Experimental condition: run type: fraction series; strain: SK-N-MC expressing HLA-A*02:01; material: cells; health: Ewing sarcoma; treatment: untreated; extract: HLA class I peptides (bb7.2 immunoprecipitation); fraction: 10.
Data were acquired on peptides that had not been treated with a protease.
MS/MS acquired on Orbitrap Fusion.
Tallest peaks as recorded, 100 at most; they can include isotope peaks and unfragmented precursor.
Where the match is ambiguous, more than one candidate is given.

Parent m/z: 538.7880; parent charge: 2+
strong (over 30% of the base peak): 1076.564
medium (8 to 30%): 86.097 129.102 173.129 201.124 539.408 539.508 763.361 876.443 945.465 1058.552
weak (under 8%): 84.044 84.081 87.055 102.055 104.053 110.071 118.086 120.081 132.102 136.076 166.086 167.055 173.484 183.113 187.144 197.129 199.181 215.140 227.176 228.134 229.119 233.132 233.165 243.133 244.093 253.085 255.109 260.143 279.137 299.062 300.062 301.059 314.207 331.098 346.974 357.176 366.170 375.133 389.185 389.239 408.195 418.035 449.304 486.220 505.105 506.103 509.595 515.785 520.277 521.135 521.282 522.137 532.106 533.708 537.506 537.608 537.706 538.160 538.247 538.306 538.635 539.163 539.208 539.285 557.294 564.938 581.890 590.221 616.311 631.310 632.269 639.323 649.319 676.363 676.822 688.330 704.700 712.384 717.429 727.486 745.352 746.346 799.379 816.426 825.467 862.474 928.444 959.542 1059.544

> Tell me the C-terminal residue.
L/I, that is, leucine or isoleucine.

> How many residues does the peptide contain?
Length: 9 residues.

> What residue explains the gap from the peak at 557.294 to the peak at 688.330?
Between the peaks lies a gap of 131.036, matching methionine (M), for which the residue mass is 131.040.

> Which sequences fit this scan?
- SLLNEMKEL (0.99)

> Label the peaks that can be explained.
132.102: y1
389.239: y3
520.277: y4
649.319: y5
763.361: y6
876.443: y7
201.124: b2
314.207: b3
557.294: b5
688.330: b6
816.426: b7
945.465: b8
243.133: y2-H2O
631.310: y5-H2O
745.352: y6-H2O
746.346: y6-NH3
183.113: b2-H2O
928.444: b8-NH3
173.129: a2
1076.564: precursor
199.181: internal LL-CO
227.176: internal LL
228.134: internal LN
244.093: internal NE
260.143: internal MK
357.176: internal LNE
375.133: internal NEM
389.185: internal EMK
84.044: immonium E-H2O
84.081: immonium K-NH3
86.097: immonium L/I
87.055: immonium N
102.055: immonium E
104.053: immonium M
521.282: y4 isotope

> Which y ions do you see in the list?
y1, y3, y4, y5, y6 and y7.

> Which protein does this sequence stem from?
Centromere protein F (CENPF, P49454), residues 1799 to 1807.

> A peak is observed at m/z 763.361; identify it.
Ion y6 is the peak at m/z 763.361: the last 6 residues (NEMKEL), charge 1+.

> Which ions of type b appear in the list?
b2, b3, b5, b6, b7 and b8.